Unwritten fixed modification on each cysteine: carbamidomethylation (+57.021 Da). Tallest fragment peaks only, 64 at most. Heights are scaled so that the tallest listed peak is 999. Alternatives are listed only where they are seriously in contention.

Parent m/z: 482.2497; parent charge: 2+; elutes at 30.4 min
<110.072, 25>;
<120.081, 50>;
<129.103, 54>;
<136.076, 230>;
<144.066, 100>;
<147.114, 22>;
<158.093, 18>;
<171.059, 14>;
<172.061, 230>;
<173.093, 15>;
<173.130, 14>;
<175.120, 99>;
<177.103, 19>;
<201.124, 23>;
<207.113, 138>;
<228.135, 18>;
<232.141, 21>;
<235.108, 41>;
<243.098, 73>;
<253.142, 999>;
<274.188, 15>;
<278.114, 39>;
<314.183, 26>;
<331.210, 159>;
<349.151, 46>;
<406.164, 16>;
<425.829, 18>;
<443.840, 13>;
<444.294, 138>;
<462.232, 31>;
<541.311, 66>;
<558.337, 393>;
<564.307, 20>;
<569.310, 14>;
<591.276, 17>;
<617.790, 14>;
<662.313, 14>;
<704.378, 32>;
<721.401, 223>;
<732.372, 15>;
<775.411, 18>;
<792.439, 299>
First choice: (ac)-EAYNLGVR - secure
Modifications: acetylation on the N-terminus
Elemental formula: C42H66N12O14
Monoisotopic mass: 962.4821 Da
Precursor error: +2.8 ppm
Bond coverage: 7 of 7
Measured neutral mass: 962.485 Da
Stretches of unproven order: none
Interpreted peaks: y1 (175.12), y2 (274.19), y3 (331.21), y4 (444.29), y5 (558.34), y6 (721.40), y7 (792.44), b1 (172.06), b2 (243.10), b3 (406.16), y1-NH3 (158.09), y3-NH3 (314.18), y5-NH3 (541.31), y6-NH3 (704.38), y7-NH3 (775.41), a1 (144.07), AY-CO internal (207.11), NL internal (228.14), AY internal (235.11), YN internal (278.11), AYN internal (349.15), imm Y (136.08)

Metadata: Sampled organism(s): Homo sapiens. The protease used was trypsin. Peptide fragmentation: HCD.